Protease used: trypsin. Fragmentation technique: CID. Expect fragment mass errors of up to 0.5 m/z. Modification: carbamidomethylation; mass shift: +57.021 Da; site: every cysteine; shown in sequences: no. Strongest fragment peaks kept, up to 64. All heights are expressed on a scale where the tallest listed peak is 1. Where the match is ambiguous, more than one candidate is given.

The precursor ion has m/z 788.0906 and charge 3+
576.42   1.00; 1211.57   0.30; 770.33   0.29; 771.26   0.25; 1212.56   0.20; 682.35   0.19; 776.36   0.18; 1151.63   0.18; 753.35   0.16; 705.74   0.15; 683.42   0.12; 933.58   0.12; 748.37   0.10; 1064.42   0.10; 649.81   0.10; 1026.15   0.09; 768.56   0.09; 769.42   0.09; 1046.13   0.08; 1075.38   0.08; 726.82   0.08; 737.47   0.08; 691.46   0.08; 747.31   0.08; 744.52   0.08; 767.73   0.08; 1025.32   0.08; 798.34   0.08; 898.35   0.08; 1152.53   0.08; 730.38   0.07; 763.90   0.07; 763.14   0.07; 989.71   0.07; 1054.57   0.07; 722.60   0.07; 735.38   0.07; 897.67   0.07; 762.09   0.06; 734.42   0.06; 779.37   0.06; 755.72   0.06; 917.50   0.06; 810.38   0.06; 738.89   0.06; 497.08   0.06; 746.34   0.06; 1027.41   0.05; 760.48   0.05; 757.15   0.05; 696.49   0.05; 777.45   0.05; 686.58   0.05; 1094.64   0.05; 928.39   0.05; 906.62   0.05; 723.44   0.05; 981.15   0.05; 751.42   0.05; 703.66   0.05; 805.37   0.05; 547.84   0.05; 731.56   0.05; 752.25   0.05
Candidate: NVVALADAYFFPPFQPSLLPR - 99%
Mods: none; Elemental formula: C115H168N26O28; Calculated mass: 2361.2521 Da; Bonds covered: 10 of 20; Observed mass: 2361.250 Da
Peaks accounted for: 576.42 (y10 2+), 1211.57 (b11), 1212.56 (b11 isotope), 682.35 (y6), 1151.63 (y10), 933.58 (y16 2+), 1064.42 (b10), 649.81 (y11 2+), 1046.13 (b19 2+), 1075.38 (y19 2+), 1152.53 (y10 isotope), 1054.57 (y9), 917.50 (b9), 810.38 (y7), 1094.64 (b20 2+)